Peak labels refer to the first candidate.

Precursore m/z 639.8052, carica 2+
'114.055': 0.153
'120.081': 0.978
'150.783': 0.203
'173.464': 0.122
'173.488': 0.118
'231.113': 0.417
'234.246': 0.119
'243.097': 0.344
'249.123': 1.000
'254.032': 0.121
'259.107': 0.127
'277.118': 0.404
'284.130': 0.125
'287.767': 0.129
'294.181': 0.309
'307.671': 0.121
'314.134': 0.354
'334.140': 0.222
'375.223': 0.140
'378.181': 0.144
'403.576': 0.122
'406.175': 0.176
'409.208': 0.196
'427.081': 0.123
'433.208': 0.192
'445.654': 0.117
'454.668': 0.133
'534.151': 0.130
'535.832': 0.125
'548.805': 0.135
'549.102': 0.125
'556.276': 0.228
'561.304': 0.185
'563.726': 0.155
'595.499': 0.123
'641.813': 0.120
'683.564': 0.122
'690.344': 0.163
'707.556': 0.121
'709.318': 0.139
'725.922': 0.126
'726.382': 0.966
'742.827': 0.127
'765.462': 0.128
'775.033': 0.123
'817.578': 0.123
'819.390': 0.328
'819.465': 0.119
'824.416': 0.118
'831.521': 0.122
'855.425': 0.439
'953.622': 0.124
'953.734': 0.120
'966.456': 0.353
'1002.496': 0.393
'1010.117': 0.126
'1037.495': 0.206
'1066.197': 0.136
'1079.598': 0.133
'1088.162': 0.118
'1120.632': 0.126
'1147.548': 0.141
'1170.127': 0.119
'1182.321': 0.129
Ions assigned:
294.181,y2
409.208,y3
556.276,y4
726.382,y6
855.425,y7
1002.496,y8
277.118,b2
259.107,b2-18
406.175,b3-18
249.123,a2
334.140,internal FEG
433.208,internal GLFD
120.081,imm F
Candidates, best first:
#1 EFFEGLFDFK - 0.99
PTMs: none; Molecular formula: C64H83N11O17; Monoisotopic mass: 1277.5968 Da; Precursor mass error: -0.8 ppm; Bonds covered: 6 of 9; Organism: Chlamydomonas reinhardtii

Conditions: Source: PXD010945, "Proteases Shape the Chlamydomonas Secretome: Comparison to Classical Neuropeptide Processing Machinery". Sample species: Chlamydomonas reinhardtii. Recorded for this sample: material: soluble secretome of mating gametes; extract: SDS-PAGE gel slice, tryptic digest. Digestion enzyme: trypsin. Instrument = Orbitrap Fusion.